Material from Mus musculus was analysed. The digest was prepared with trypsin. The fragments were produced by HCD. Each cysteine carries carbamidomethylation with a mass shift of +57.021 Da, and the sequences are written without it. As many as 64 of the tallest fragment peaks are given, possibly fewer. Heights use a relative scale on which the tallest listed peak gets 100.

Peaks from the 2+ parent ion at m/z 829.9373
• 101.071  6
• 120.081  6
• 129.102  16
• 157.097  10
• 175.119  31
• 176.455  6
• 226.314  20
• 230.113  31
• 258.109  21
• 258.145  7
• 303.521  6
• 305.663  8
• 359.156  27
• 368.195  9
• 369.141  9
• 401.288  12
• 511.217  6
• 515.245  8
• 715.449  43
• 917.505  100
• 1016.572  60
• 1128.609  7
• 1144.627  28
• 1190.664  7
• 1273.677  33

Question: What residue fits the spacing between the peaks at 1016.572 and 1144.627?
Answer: The distance between the peaks is 128.055, which fits the residue mass of glutamine (Q), 128.059.

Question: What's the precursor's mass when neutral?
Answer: The neutral mass is 1657.860 Da, from (m/z − 1.00728) × 2.

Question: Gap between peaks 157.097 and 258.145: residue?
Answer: Gap 101.048: threonine (T), residue mass 101.048.

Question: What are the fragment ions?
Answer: {"y1": 175.119, "y3": 401.288, "y6": 715.449, "y8": 917.505, "y9": 1016.572, "y10": 1144.627, "y11": 1273.677, "b1": 157.097, "b2": 258.145, "b4": 515.245, "b3-H2O": 368.195, "a1": 129.102, "TQ internal": 230.113, "QE internal": 258.109, "TQE internal": 359.156, "Imm-Q": 101.071}

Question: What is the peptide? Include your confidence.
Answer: (+43.01)-LTQEQVSDSQVLIR (confidence 85%)

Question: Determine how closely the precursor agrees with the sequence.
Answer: The theoretical m/z is 829.9390, which gives an error of -2.1 ppm.

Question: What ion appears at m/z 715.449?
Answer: m/z 715.449 = y6; the last 6 residues (SQVLIR), charge 1+.

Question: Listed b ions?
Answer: b1, b2 and b4.

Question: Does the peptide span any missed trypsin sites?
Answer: Zero.